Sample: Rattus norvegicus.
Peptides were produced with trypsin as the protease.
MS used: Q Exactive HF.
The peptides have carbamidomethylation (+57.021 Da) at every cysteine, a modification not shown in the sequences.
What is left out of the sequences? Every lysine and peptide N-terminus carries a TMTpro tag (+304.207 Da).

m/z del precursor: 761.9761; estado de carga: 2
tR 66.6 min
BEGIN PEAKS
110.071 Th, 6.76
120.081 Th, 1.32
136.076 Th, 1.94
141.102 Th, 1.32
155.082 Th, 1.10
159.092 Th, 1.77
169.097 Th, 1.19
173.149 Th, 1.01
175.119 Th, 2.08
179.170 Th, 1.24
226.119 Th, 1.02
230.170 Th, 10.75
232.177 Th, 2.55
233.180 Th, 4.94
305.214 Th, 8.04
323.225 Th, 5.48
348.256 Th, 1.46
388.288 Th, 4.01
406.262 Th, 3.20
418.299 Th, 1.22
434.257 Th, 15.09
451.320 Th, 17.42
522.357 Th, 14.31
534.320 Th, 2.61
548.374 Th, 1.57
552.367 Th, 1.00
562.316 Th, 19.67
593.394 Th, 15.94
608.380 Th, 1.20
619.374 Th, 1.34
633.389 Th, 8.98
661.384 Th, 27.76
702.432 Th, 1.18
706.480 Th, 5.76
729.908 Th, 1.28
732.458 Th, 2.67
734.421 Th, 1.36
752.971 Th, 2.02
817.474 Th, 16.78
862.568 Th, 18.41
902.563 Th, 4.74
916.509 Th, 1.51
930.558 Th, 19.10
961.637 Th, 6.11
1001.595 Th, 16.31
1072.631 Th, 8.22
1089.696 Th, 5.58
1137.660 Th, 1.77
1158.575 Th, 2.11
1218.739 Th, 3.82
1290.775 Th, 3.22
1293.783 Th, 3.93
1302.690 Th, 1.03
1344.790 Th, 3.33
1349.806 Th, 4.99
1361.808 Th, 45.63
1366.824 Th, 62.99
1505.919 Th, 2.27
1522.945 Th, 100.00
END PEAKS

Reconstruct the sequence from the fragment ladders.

Precursor m/z 761.9761 at 2+ works out to 1521.938 Da neutral mass.

y ions, from the C-terminus, starting at water plus a proton (19.018):
y1 451.320: +432.302 = K(+304.21)
y2 522.357: +71.037 = A
y3 593.394: +71.037 = A
y4 706.480: +113.086 = L/I
y? 862.568: +156.088 = maybe R, or G + V; order not shown
y? 961.637: +99.069 = V
y? 1089.696: +128.059 = Q
Remainder from the last y ion to MH+: 433.25 = E with the terminal +304.21

Here is the b series, read from the N-terminus and starting from a proton (1.007):
b1 434.257: +433.250 = E with the terminal +304.21
b2 562.316: +128.059 = Q
b3 661.384: +99.068 = V
b? 817.474: +156.090 = maybe R, or G + V; order not shown
b? 930.558: +113.084 = L/I
b? 1001.595: +71.037 = A
b? 1072.631: +71.036 = A
Remainder from the last b ion to MH+ minus water: 432.30 = K(+304.21)

These steps get as far as EQV[156.090]LAAK, leaving the gaps open. Mass does not tell L from I, so L stands for either.

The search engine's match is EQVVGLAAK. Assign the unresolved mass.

VG accounts for the 156.090 gap (calc. 156.090).
Total: 1521.938 Da calculated, 1521.938 Da from the precursor.

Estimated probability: 0.99
Peak assignments:
mz,ion
305.214,intact tag
406.262,a1
434.257,b1
451.320,y1
522.357,y2
534.320,a2
562.316,b2
593.394,y3
633.389,a3
661.384,b3
706.480,y4
752.971,prec-H2O++
817.474,b5
862.568,y6
902.563,a6
930.558,b6
961.637,y7
1001.595,b7
1072.631,b8
1089.696,y8
1522.945,prec